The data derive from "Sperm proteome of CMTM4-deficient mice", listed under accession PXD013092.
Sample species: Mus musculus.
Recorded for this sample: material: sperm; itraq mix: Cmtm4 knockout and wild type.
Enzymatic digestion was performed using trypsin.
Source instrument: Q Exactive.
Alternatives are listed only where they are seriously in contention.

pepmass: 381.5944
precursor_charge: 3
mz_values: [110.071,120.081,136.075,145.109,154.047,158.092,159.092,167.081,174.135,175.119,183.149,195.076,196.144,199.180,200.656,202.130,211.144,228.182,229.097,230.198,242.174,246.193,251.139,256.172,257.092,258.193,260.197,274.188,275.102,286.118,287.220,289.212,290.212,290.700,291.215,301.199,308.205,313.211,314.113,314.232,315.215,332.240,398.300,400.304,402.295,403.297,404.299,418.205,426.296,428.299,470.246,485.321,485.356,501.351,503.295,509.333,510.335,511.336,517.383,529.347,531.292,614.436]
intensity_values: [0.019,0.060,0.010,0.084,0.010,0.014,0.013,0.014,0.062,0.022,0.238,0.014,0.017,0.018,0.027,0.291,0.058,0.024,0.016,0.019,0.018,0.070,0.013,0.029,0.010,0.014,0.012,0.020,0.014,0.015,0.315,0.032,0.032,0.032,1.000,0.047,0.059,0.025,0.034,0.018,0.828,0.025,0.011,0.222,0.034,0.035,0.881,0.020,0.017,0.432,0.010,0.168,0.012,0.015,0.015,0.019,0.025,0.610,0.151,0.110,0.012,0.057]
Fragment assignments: 291.215: y1, 404.299: y2, 517.383: y3, 614.436: y4, 202.130: b1, 315.215: b2, 428.299: b3, 529.347: b4, 274.188: y1-NH3, 511.336: b4-H2O, 174.135: a1, 287.220: a2, 400.304: a3, 501.351: a4, 183.149: PI-CO internal, 211.144: PI internal, 145.109: intact tag
Candidate sequences:
#1 (+144.10)-GLITPIIK(+144.10), 99%
Mods: an iTRAQ 4-plex tag on the N-terminus and an iTRAQ 4-plex tag on K8 | Monoisotopic mass: 1141.7678 Da | Explained intensity: 82% | Cleavages seen: 7 of 7 | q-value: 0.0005